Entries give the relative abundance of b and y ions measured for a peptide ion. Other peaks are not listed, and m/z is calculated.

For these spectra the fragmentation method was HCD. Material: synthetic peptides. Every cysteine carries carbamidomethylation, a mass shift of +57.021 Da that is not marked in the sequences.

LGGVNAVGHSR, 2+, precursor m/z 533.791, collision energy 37
-----
953.491   33% (y10)
896.470   12% (y9)
839.448   5% (y8)
740.380   100% (y7)
626.337   46% (y6)
555.300   55% (y5)
512.283   4% (b6)
477.249   7% (y10²⁺)
456.231   70% (y4)
448.738   3% (y9²⁺)
441.246   2% (b5)
420.228   2% (y8²⁺)
399.210   13% (y3)
370.694   8% (y7²⁺)
327.203   4% (b4)
313.672   2% (y6²⁺)
278.154   3% (y5²⁺)
262.151   11% (y2)
228.134   47% (b3)
175.119   11% (y1)
171.113   19% (b2)
-----

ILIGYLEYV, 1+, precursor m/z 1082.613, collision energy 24
-----
965.534   94% (b8)
856.445   32% (y7)
802.471   100% (b7)
743.361   14% (y6)
673.428   53% (b6)
560.344   79% (b5)
227.175   12% (b2)
-----

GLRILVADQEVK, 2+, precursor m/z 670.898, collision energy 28
-----
1194.684   44% (b11)
1095.616   100% (b10)
1014.583   10% (y9)
966.573   22% (b9)
901.499   7% (y8)
838.515   95% (b8)
788.415   9% (y7)
723.488   23% (b7)
689.346   17% (y6)
652.450   34% (b6)
618.309   8% (y5)
597.846   4% (b11²⁺)
585.846   2% (y10²⁺)
553.382   13% (b5)
548.311   29% (b10²⁺)
503.282   52% (y4)
483.790   14% (b9²⁺)
440.298   3% (b4)
419.761   7% (b8²⁺)
375.224   8% (y3)
362.247   1% (b7²⁺)
327.214   12% (b3)
246.181   73% (y2)
171.113   3% (b2)
147.113   50% (y1)
-----

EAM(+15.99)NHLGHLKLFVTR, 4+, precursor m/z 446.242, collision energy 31
-----
1070.647   1% (y9)
876.567   7% (y7)
763.482   20% (y6)
717.920   3% (y12²⁺)
660.899   7% (y11²⁺)
635.388   61% (y5)
599.224   1% (b5)
592.369   21% (y10²⁺)
551.640   9% (y14³⁺)
535.827   32% (y9²⁺)
527.961   25% (y13³⁺)
522.303   94% (y4)
507.316   22% (y8²⁺)
478.949   35% (y12³⁺)
453.698   1% (b8²⁺)
440.935   29% (y11³⁺)
438.787   14% (y7²⁺)
395.249   9% (y10³⁺)
382.245   14% (y6²⁺)
375.235   100% (y3)
357.554   7% (y9³⁺)
338.547   13% (y8³⁺)
318.197   3% (y5²⁺)
276.167   72% (y2)
261.655   7% (y4²⁺)
201.087   2% (b2)
188.121   3% (y3²⁺)
175.119   21% (y1)
138.587   1% (y2²⁺)
-----

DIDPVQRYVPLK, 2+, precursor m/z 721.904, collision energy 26
-----
1296.695   6% (b11)
1214.689   3% (y10)
1099.662   8% (y9)
1086.558   46% (b9)
1002.609   1% (y8)
987.489   4% (b8)
903.541   3% (y7)
824.426   1% (b7)
775.482   2% (y6)
668.325   1% (b6)
664.390   14% (y11²⁺)
648.851   1% (b11²⁺)
619.381   1% (y5)
607.848   17% (y10²⁺)
592.309   6% (b10²⁺)
550.335   100% (y9²⁺)
543.783   4% (b9²⁺)
540.266   1% (b5)
494.248   3% (b8²⁺)
456.318   2% (y4)
441.198   1% (b4)
357.250   69% (y3)
344.145   5% (b3)
260.197   3% (y2)
229.118   6% (b2)
147.113   15% (y1)
-----